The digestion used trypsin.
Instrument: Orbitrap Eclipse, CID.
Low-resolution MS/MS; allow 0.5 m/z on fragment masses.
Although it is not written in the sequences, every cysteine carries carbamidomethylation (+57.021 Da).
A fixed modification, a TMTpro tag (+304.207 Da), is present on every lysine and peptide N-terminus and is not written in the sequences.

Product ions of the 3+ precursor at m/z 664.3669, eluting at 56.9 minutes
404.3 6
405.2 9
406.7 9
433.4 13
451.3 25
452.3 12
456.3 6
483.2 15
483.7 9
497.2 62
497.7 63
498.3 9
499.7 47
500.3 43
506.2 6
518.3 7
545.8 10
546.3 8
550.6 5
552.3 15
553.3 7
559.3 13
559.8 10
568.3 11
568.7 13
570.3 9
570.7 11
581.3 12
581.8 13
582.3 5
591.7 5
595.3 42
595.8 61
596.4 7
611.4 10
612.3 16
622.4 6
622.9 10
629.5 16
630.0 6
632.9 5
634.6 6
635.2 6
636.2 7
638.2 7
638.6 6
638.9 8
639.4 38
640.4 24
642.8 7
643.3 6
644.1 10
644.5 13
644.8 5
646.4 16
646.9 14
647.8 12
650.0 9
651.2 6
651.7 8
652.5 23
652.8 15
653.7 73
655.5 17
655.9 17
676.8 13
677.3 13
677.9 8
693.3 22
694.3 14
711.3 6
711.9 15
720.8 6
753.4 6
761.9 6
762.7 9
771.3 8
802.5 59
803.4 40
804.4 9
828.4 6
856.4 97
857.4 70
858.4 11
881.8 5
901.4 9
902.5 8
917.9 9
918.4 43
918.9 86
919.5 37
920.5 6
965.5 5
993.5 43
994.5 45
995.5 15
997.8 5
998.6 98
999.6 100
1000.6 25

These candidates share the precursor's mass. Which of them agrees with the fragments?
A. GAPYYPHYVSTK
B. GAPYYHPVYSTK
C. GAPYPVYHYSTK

B = GAPYYHPVYSTK. Count of matched b and y ions: 13 for A, 19 for B and 11 for C.

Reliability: very high
Fragment ions:
451.3 y(1)
552.3 y(2)
639.4 y(3)
802.5 y(4)
998.6 y(6)
499.7 y(6)²⁺
568.3 y(7)²⁺
650.0 y(8)²⁺
693.3 b(4)
856.4 b(5)
993.5 b(6)
497.7 b(6)²⁺
545.8 b(7)²⁺
595.8 b(8)²⁺
676.8 b(9)²⁺
622.4 y(3)-NH3
405.2 a(2)
433.4 b(2) or y(1)-H2O
553.3 y(2) isotope
803.4 y(4) isotope